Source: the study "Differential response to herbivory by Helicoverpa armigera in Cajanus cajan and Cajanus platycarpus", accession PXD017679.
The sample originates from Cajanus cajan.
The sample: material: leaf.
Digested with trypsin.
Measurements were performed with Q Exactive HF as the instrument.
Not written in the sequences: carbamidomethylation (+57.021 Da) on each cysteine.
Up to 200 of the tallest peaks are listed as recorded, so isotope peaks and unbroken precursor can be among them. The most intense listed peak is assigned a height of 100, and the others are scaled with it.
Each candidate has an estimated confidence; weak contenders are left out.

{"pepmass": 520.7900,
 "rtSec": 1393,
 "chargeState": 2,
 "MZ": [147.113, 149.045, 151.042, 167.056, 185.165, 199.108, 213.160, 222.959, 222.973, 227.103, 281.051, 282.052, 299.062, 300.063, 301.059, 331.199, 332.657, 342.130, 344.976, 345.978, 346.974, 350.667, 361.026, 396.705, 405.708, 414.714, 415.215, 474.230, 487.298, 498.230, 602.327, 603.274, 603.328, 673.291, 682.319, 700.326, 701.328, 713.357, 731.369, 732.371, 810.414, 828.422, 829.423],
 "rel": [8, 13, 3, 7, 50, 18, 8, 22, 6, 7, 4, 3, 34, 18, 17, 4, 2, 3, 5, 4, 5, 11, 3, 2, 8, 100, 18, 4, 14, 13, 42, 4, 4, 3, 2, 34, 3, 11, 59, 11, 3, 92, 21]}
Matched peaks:
* 147.113 = y1
* 331.199 = y3
* 487.298 = y4
* 602.327 = y5
* 731.369 = y6
* 828.422 = y7
* 414.714 = y7(2+)
* 213.160 = b2
* 713.357 = y6-18
* 810.414 = y7-18
* 405.708 = y7-18(2+)
* 185.165 = a2
* 199.108 = PE-28 internal
* 227.103 = PE internal
* 342.130 = PED internal
* 498.230 = PEDR internal
* 682.319 = PEDRPS internal
* 415.215 = y7(2+) iso1
* 603.328 = y5 iso1
* 732.371 = y6 iso1
* 829.423 = y7 iso1
Candidates:
1. LVPEDRPSK (firm)
Mods: none
Calculated monoisotopic mass: 1039.5662 Da
Error: -0.7 ppm
Bonds covered: 6 of 8
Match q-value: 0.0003
From protein: Ubiquitin carboxyl-terminal hydrolase (KK1_044075, A0A151QXE0)
Residues: 79-87
Residues whose order the peaks leave open: L1-V2, P7-S8